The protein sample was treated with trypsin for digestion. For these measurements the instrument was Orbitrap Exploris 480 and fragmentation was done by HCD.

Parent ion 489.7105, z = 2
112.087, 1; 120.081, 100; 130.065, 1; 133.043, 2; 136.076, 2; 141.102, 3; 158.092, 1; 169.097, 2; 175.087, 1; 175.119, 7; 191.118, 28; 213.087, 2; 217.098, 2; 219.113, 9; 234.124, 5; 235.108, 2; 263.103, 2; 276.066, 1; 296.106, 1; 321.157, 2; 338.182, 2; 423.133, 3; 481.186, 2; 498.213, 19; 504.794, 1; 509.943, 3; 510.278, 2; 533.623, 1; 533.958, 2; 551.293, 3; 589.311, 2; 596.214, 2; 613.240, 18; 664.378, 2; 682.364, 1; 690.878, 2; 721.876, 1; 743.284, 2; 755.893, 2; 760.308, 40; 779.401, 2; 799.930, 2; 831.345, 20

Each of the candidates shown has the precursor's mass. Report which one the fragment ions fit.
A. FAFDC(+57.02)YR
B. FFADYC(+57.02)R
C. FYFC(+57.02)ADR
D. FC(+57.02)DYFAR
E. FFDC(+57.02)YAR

A; FAFDC(+57.02)YR. How many b and y ions match? 7 for A, 4 for B, 2 for C, 3 for D and 2 for E.

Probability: 99%
Fragment annotation: 120.081: imm F | 760.308: y5 | 191.118: a2 | 831.345: y6 | 498.213: y3 | 613.240: y4 | 219.113: b2 | 175.119: y1 | 423.133: int. FDC(+57.02) | 321.157: y2-NH3 | 338.182: y2 | 481.186: y3-NH3 | 235.108: int. FD-CO | 133.043: imm C(cam) | 743.284: y5-NH3 | 596.214: y4-NH3 | 136.076: imm Y | 263.103: int. FD | 158.092: y1-NH3 | 276.066: int. DC(+57.02) | 112.087: imm R-NH3